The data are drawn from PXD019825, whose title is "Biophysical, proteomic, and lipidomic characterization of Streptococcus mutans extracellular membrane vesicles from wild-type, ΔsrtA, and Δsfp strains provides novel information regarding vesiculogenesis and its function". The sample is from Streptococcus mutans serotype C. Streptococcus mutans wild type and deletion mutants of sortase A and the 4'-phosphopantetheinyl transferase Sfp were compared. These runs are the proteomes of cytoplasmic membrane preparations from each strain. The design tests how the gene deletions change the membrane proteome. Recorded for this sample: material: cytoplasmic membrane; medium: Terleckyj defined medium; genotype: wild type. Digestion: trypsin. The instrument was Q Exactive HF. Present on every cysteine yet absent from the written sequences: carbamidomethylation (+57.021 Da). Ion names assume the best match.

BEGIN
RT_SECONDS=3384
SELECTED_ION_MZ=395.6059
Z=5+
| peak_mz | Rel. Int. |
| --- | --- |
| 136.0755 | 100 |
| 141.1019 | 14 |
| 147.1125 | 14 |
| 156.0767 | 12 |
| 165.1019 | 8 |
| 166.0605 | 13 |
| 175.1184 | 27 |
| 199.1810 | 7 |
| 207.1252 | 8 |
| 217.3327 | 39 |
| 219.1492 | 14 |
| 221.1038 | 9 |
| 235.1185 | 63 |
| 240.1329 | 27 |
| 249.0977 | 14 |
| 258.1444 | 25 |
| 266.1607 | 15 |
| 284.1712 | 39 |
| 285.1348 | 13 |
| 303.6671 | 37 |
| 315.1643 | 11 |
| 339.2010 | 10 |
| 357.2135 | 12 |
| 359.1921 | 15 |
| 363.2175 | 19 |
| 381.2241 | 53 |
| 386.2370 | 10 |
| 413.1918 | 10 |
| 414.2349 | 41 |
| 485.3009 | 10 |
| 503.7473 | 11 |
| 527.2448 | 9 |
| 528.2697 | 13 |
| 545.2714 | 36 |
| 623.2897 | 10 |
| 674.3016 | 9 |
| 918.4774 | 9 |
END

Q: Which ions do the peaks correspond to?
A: 136.0755: imm Y, 147.1125: y(1)+, 207.1252: internal PH-CO, 235.1185: internal PH, 240.1329: b(2)-H2O+, 258.1444: b(2)+, 266.1607: y(2)-H2O+, 284.1712: y(2)+, 285.1348: internal HF, 339.2010: b(3)-H2O+, 357.2135: b(3)+, 381.2241: y(3)+, 386.2370: a(4)+, 413.1918: internal FQH, 414.2349: b(4)+, 528.2697: y(8)++, 545.2714: b(5)+, 918.4774: y(7)+

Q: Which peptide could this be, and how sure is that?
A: KEVGMVFQHFNLYPHK
Chance of being right: 0.99

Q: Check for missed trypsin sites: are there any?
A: Count: 1. Location: after K1.

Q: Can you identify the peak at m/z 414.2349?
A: m/z: 414.2349 | Ion: b(4)+ | Description: the first 4 residues (KEVG), charge 1+